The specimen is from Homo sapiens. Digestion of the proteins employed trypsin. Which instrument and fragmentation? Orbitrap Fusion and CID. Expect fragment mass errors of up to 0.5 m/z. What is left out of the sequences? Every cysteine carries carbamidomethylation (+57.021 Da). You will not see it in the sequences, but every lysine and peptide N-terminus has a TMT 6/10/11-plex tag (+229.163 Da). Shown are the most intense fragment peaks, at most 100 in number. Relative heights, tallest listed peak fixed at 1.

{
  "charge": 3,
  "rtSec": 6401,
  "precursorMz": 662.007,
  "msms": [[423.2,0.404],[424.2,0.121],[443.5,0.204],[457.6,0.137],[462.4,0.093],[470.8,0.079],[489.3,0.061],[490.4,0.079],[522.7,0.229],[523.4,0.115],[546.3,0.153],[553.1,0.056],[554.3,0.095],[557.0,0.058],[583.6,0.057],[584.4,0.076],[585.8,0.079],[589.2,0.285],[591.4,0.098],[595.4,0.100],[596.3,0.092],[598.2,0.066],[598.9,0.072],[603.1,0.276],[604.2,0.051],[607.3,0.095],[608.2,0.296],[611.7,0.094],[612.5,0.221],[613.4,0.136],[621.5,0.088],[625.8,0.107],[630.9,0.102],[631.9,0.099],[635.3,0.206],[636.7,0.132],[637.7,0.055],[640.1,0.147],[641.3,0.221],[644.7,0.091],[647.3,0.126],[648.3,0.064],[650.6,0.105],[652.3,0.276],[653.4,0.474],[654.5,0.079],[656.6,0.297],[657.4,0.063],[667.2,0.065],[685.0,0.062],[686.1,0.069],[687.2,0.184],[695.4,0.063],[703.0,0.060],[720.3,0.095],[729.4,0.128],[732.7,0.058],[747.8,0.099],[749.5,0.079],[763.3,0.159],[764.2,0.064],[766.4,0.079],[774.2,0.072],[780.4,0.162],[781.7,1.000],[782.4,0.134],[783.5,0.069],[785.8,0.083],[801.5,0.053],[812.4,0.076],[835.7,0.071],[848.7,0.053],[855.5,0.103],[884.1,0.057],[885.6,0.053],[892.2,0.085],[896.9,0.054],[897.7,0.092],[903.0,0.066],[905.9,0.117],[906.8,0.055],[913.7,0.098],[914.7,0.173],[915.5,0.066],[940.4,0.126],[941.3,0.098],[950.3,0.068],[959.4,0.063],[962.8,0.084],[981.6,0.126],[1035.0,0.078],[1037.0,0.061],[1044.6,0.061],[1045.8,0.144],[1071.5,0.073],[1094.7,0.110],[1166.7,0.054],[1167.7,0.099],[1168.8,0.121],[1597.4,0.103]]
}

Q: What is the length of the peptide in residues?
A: Length: 15 residues.

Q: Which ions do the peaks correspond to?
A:
ion	m/z
b(12)^2	781.7
y(3)	423.2
b(8)^2	603.1
y(6)	652.3
b(3)	612.5
y(6)-NH3	635.3
y(12)^2 or b(10)-NH3^2	687.2
y(7)	780.4
b(6)^2	457.6
y(8)	940.4
y(3) isotope	424.2
b(14)^2	905.9
y(5)	595.4
b(6)	913.7
b(5)-NH3	749.5
y(8)^2	470.8
b(5)	766.4
a(3)	584.4
y(9)	1071.5
b(10)^2	695.4
b(7)	1044.6

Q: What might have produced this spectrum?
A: RIIPGFMCQGGDFTR
Posterior probability: 0.99

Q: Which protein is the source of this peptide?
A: Peptidyl-prolyl cis-trans isomerase A-like 4F (PPIAL4F, P0DN26), residues 55 to 69 (shared; other genes: 5).

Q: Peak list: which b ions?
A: b3, b5, b6, b7, b8, b10, b12 and b14.

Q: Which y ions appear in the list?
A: y3, y5, y6, y7, y8 and y9.